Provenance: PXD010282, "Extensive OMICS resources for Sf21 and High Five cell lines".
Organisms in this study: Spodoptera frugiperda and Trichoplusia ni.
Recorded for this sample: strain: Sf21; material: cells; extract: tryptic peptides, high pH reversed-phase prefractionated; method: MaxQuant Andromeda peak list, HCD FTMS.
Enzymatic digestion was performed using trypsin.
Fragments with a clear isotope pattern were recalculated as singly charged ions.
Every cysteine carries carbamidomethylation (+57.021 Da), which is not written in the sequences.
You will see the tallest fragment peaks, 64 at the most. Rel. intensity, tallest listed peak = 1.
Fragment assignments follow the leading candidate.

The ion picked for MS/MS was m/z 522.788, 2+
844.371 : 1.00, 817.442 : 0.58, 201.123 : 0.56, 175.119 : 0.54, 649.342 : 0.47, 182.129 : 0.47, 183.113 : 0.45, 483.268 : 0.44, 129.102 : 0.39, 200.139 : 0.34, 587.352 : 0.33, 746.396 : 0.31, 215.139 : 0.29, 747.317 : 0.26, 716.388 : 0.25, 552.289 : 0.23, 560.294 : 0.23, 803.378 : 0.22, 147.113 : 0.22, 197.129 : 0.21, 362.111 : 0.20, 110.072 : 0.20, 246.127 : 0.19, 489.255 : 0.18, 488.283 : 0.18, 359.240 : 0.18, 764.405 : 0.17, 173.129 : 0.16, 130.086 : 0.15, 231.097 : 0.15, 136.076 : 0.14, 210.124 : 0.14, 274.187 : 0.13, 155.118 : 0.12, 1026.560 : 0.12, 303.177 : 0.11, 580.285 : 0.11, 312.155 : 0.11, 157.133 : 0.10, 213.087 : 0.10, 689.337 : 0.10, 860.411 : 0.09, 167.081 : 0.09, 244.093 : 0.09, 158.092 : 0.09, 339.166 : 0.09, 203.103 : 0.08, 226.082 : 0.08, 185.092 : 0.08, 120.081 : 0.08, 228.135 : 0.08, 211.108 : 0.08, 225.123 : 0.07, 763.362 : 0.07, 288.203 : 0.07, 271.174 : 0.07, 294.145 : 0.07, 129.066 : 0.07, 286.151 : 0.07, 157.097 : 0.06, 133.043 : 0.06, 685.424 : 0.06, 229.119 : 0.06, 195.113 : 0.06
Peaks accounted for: 175.119 (y1 +R) | 288.203 (y2 +L) | 359.240 (y3 +A) | 488.283 (y4 +E) | 587.352 (y5 +V) | 716.388 (y6 +E) | 817.442 (y7 +T) | 228.135 (b2 +QV) | 158.092 (y1-NH3) | 271.174 (y2-NH3) | 210.124 (b2-H2O) | 211.108 (b2-NH3) | 312.155 (b3-NH3) | 200.139 (a2)
Assignment: QVTEVEALR, probability 99%
Monoisotopic mass: 1043.5611 Da | Matched intensity: 24% | Bond coverage: 7 of 8 | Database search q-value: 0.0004 | Measured neutral mass: 1043.561 Da | Order taken from the database: Q1-V2